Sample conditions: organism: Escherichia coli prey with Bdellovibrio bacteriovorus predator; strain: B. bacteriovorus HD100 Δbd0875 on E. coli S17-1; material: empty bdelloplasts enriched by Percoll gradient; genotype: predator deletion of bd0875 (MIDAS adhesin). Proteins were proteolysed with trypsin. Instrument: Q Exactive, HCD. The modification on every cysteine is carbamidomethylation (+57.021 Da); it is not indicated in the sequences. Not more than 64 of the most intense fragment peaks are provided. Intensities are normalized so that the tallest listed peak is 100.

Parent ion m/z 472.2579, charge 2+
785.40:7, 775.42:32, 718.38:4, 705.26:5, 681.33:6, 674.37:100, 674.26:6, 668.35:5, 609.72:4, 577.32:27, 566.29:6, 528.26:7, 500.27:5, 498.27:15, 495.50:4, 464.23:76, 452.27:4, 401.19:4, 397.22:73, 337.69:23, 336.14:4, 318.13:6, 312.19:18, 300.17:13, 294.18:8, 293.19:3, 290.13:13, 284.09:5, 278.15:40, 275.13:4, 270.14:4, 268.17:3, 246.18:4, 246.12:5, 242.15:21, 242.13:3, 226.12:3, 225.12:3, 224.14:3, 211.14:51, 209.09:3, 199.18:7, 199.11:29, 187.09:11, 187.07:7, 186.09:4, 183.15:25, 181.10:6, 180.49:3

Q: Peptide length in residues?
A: Residues: 8.

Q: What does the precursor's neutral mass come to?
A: The calculation (m/z − 1.00728) × 2 returns 942.501 Da.

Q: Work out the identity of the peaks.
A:
ion	m/z
int. PT-H2O	181.10
int. PL-CO	183.15
int. PT	199.11
int. PL	211.14
a3	242.15
b3	270.14
y2	278.15
int. WM-CO	290.13
int. TPL-H2O	294.18
int. LW	300.17
int. TPL	312.19
int. WM	318.13
y5^2	337.69
int. PLW	397.22
y3	464.23
int. TPLW	498.27
int. PLWM	528.26
y4	577.32
y5	674.37
y6	775.42

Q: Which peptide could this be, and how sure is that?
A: APTPLWMK (confident)

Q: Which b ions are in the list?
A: b3.